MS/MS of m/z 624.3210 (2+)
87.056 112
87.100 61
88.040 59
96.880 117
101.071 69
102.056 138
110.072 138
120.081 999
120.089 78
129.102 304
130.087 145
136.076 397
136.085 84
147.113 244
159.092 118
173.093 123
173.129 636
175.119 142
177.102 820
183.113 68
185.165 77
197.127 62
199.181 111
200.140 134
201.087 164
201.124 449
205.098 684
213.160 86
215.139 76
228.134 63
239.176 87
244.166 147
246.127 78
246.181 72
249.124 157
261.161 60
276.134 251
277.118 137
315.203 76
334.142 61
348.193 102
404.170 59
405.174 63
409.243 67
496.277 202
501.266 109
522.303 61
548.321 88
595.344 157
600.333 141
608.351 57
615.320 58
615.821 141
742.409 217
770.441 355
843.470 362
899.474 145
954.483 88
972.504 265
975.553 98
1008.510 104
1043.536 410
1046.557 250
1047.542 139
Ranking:
#1 GFAETFVSYVK (confidence 99%)
Formula: C60H86N12O17
Calculated mass: 1246.6234 Da
Mass error: +3.2 ppm
Bond coverage: 9 of 10
Residues whose order the peaks leave open: G1-F2
Explained peaks: 102.06 [immonium E] | 120.08 [immonium F] | 129.10 [y1-H2O] | 130.09 [y1-NH3] | 136.08 [immonium Y] | 147.11 [y1] | 173.09 [internal-AE-CO] | 177.10 [a2] | 201.09 [internal-AE] | 205.10 [b2] | 246.18 [y2] | 249.12 [internal-TF] | 276.13 [b3] | 348.19 [internal-TFV] | 405.17 [b4] | 409.24 [y3] | 496.28 [y4] | 595.34 [y5] | 615.32 [p-H2O++] | 742.41 [y6] | 843.47 [y7] | 954.48 [y8-H2O] | 972.50 [y8] | 1043.54 [y9]

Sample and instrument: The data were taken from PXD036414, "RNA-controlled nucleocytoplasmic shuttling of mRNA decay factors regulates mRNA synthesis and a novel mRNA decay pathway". The sample comes from Saccharomyces cerevisiae. Cleaved with trypsin. Fragmentation: HCD; instrument: Q Exactive.